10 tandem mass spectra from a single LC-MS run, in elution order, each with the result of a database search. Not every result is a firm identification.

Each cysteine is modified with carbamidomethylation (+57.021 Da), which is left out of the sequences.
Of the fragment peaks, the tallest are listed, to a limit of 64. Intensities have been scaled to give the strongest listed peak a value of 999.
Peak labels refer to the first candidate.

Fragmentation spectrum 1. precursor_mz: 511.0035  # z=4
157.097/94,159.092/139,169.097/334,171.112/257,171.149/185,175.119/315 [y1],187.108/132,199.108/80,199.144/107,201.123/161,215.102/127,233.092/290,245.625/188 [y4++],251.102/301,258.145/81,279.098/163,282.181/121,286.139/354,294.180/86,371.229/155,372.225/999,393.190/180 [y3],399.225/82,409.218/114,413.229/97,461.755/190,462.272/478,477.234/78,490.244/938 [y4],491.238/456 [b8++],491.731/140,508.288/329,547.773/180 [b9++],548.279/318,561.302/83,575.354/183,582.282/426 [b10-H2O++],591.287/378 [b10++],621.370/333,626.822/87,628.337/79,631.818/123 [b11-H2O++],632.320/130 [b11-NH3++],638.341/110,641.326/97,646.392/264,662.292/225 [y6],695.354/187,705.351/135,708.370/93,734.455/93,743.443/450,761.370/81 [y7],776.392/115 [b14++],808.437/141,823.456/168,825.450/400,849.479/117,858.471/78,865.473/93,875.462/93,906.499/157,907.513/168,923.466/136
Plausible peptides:
  HGEERPFQLSVVGDPSMR (70%)
  HGEERPFQLSVVGDPAM[Oxidation]R (20%)
Different peptides fit this precursor.
Observed mass: 2039.985 Da

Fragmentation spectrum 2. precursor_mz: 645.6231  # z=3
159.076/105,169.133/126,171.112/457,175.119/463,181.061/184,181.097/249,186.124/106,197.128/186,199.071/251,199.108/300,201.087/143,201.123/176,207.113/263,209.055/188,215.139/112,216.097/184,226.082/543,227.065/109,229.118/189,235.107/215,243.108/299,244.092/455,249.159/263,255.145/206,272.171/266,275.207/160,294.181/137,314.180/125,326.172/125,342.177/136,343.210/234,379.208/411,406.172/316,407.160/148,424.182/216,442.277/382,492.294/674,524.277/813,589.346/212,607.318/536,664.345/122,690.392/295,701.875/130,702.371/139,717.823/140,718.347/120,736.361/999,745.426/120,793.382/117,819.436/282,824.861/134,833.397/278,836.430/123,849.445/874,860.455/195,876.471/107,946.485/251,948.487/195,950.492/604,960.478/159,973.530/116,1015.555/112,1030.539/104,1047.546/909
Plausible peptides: unknown
Observed mass: 1933.847 Da
Several fragments fit a peptide of similar m/z: AYVEEEEAPVETFVAPR (3+, m/z 645.98): y1 = 175.119; b2 = 235.107; y2 = 272.171; y3 = 343.210; y4 = 442.277; y5 = 589.346; y6 = 690.392; y7 = 819.436; y9 = 1015.555

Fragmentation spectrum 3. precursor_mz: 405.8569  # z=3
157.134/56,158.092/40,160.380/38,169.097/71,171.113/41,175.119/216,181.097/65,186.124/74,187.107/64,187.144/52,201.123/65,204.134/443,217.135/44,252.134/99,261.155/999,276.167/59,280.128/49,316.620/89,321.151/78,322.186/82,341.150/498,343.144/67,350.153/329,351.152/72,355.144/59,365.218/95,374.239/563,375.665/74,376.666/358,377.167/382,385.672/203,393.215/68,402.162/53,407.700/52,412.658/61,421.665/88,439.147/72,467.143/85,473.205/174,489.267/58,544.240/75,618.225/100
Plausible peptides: no peptide assigned
Observed mass: 1214.549 Da

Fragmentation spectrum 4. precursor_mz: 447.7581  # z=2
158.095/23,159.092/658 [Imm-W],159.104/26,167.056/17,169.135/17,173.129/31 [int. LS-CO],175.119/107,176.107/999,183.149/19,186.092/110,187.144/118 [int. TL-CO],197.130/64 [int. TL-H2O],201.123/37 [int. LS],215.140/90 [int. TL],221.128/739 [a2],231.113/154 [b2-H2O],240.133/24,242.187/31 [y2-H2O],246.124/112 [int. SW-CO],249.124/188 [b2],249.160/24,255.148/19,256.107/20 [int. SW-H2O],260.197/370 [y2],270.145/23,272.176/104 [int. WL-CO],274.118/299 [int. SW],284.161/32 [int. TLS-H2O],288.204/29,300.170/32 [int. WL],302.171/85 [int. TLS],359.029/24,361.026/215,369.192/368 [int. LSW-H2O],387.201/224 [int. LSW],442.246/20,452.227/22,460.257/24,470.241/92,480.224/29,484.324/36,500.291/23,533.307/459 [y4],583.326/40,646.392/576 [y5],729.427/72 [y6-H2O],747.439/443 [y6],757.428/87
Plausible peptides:
  FTLSWLK (75%)
Observed mass: 893.502 Da

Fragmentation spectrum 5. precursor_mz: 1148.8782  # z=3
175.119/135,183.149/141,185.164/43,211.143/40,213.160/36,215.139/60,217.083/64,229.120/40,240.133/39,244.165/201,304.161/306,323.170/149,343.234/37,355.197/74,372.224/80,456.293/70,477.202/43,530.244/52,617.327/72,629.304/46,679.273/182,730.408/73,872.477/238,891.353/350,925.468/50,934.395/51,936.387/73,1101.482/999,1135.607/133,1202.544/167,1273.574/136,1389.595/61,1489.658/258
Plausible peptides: no peptide assigned
Observed mass: 3443.613 Da

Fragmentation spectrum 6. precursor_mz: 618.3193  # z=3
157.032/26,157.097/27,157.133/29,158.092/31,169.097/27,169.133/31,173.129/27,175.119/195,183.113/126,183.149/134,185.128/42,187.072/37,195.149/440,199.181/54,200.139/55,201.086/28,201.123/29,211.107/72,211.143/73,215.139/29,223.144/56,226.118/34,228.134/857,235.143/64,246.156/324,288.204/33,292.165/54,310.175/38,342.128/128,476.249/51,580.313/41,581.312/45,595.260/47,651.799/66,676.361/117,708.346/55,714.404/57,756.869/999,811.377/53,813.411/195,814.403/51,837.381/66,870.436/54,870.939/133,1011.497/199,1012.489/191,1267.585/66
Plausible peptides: no confident match
Observed mass: 1851.936 Da

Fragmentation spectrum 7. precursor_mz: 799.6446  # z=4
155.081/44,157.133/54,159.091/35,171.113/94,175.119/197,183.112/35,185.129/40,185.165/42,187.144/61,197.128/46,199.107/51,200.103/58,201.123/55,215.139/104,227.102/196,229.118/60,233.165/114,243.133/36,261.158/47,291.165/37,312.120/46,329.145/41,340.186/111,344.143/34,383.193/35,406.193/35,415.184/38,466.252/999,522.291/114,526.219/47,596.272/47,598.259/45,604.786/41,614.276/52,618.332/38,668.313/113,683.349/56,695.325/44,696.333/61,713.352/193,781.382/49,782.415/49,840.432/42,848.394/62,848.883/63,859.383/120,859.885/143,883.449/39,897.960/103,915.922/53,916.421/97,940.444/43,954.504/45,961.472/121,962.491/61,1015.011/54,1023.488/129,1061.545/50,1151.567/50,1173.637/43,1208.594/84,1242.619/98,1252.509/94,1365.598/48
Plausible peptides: unassigned
Observed mass: 3194.549 Da

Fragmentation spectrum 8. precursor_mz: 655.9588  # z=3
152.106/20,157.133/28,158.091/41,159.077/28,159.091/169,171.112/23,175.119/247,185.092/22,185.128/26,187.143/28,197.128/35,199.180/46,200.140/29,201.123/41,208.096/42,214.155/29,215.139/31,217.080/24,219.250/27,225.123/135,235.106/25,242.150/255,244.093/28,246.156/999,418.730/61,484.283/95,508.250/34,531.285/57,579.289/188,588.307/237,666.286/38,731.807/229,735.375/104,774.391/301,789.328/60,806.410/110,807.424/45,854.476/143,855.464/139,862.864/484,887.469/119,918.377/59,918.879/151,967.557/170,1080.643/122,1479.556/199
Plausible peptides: no reliable match
Observed mass: 1964.855 Da

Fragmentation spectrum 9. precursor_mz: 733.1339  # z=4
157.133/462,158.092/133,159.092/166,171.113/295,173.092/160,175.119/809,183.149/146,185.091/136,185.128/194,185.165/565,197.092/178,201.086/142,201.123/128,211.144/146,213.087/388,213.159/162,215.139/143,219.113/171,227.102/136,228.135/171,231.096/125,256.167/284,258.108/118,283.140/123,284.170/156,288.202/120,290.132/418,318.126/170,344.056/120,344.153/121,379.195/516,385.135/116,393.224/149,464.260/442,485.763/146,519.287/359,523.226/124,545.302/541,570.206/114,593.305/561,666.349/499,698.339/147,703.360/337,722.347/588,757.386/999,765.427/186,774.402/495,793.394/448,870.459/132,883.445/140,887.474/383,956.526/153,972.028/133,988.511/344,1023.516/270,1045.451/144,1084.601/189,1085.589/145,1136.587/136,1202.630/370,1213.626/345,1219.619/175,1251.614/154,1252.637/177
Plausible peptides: none found
Observed mass: 2928.506 Da

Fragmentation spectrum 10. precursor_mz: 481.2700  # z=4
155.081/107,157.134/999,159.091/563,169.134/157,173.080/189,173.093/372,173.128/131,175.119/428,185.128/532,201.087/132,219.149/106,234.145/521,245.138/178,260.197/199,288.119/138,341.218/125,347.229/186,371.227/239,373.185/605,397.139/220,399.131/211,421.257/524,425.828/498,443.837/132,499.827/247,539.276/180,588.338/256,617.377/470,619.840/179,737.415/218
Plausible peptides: not identified
Observed mass: 1921.051 Da

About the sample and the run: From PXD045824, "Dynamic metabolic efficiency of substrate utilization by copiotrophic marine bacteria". Organisms in this study: Alteromonas macleodii and Ruegeria pomeroyi DSS-3. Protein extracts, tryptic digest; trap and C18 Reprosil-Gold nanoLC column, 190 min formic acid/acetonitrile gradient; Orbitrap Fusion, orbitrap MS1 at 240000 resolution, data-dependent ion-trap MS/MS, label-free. Recorded for this sample: strain: DSS-3; material: cells; medium: acetate. The digestion used trypsin. Mass spectrometer used: Orbitrap Fusion.